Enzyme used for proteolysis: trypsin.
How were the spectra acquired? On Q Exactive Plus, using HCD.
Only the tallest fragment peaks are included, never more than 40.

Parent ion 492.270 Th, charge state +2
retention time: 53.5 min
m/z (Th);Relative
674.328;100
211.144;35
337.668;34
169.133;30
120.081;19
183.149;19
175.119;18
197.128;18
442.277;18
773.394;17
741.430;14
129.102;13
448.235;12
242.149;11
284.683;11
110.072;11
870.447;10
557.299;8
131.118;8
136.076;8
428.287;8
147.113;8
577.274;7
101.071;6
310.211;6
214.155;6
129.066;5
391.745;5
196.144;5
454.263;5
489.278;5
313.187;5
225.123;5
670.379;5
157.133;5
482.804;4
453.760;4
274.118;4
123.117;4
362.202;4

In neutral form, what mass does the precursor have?
Neutral mass = 2 × (m/z − 1.00728) = 982.525 Da.

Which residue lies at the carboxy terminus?
Arginine [R].

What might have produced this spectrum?
#1 LPVPEAMAR: 99%

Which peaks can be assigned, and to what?
int(PV-CO) 169.133 | y1 175.119 | a2 183.149 | int(PV) 197.128 | b2 211.144 | b3 310.211 | y6++ 337.668 | y4 448.235 | y5 577.274 | y6 674.328 | y7 773.394 | y8 870.447

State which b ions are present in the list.
b2 and b3.

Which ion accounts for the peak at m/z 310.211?
Peak at m/z 310.211, assigned b3: the first 3 residues (LPV), charge 1+.